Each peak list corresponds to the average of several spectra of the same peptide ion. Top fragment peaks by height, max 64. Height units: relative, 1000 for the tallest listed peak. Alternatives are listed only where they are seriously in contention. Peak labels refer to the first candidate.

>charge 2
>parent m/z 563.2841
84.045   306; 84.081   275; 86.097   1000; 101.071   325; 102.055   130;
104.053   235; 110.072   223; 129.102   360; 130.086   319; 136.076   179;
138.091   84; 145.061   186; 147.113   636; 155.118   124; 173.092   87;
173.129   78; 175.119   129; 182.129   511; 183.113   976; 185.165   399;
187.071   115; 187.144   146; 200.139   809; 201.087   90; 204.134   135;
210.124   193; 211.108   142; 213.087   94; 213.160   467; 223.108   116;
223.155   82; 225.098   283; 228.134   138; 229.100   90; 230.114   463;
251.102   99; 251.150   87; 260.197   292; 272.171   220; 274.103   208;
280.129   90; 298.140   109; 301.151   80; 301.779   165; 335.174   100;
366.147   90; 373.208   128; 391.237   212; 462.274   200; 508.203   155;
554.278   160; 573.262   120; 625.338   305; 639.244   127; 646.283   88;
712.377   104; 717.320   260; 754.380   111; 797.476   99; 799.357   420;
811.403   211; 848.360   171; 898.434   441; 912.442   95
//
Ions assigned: 147.113 is y1 +K; 260.197 is y2 +I; 391.237 is y3 +M; 462.274 is y4 +A; 625.338 is y5 +Y; 754.380 is y6 +E; 811.403 is y7 +G; 898.434 is y8 +S; 228.134 is b2 +QV; 129.102 is y1-H2O; 130.086 is y1-NH3; 210.124 is b2-H2O; 211.108 is b2-NH3; 298.140 is b3-NH3; 646.283 is b6-H2O; 717.320 is b7-H2O; 848.360 is b8-H2O; 101.071 is a1; 200.139 is a2; 554.278 is prec-H2O++; 145.061 is int SG; 187.071 is int GE; 274.103 is int SGE; 366.147 is int YAM; 84.045 is imm. E-H2O; 84.081 is imm. K-NH3; 86.097 is imm. L/I; 102.055 is imm. E; 104.053 is imm. M; 136.076 is imm. Y
Proposed peptide: QVSGEYAMIK
Probability: 0.99
Modifications: none | Elemental formula: C49H80N12O16S | Intensity explained: 55% | Bonds covered: 8 of 9 | Taxon: Escherichia coli

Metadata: The sample was obtained from Escherichia coli. Fragmentation mode: HCD.